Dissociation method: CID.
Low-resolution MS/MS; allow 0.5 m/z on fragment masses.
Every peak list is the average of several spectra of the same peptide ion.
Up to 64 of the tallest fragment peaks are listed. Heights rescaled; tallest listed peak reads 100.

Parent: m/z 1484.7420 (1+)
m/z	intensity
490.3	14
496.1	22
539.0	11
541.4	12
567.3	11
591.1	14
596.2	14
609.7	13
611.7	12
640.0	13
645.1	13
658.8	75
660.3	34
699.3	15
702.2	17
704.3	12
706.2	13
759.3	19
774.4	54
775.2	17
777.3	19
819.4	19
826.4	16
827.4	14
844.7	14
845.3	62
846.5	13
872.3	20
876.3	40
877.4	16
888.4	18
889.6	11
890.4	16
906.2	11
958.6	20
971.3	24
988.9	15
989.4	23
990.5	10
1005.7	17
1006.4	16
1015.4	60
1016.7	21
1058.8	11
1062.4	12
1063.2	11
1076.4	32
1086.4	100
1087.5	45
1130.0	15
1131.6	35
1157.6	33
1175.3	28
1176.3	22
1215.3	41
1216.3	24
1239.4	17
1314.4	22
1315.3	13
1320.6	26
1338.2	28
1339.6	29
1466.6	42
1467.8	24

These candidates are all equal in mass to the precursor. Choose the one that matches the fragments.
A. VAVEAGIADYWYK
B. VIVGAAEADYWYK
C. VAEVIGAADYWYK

VAVEAGIADYWYK, option A. The counts of b and y ions that match are 13 for A, 8 for B and 10 for C.

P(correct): 99%
Ion assignments: y9 (1086.4); y6 (845.3); y8 (1015.4); y5 (774.4); y9 iso1 (1087.5); parent-H2O (1466.6); y10 (1215.3); b11-H2O (1157.6); b11 (1175.3); b12-H2O (1320.6); y10 iso1 (1216.3); b10-H2O (971.3); b10 (989.4); b11 iso1 (1176.3); y3 (496.1); y11 (1314.4); b9 (826.4); y11 iso1 (1315.3); b10 iso1 (990.5)